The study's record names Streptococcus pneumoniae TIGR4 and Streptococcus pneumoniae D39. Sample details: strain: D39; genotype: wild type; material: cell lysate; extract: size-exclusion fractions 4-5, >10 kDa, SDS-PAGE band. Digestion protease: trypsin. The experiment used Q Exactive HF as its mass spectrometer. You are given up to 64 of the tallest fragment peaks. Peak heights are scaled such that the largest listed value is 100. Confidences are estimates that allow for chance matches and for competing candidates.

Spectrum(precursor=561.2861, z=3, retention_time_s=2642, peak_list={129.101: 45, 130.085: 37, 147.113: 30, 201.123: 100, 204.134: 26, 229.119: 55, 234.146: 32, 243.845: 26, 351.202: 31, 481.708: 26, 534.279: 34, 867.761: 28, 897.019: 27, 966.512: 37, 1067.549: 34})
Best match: VEGTEVTLHRPNDSK - probable
Mods: none; Calculated mass: 1680.8431 Da; Mass error: -3.9 ppm; Bond coverage: 5 of 14; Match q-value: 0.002; Protein's organism: Streptococcus pneumoniae; Neutral mass: 1680.836 Da; Order taken from the database: V1-E2, G3-V6, L8-D13
What each peak is: {"129.101": "y1-H2O", "130.085": "y1-NH3", "147.113": "y1", "201.123": "a2", "229.119": "b2", "234.146": "y2", "534.279": "y9^2", "966.512": "y8"}